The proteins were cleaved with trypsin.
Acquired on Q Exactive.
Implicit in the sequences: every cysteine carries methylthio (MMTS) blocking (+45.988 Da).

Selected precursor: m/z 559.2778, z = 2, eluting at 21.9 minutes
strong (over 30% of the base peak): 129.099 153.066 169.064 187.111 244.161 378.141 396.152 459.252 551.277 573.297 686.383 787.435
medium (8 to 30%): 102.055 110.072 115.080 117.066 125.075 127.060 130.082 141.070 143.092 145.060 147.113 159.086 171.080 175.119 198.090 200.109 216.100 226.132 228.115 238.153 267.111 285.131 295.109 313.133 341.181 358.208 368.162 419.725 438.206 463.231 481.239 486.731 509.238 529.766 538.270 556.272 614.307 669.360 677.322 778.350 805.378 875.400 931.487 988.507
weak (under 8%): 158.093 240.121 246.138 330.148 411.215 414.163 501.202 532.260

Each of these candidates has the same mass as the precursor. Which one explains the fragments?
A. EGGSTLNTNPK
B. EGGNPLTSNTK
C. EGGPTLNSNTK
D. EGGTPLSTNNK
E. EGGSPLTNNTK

Answer: A

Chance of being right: 0.99
Fragment annotation: 102.055 -> a1+, 117.066 -> internal GS-CO, 145.060 -> internal GS, 147.113 -> y1+, 169.064 -> b2-H2O+, 216.100 -> a3+, 244.161 -> y2+, 341.181 -> y3-NH3+, 358.208 -> y3+, 414.163 -> b5-H2O+, 459.252 -> y4+, 556.272 -> y5-NH3+, 573.297 -> y5+, 669.360 -> y6-NH3+, 686.383 -> y6+, 787.435 -> y7+, 931.487 -> y9+, 988.507 -> y10+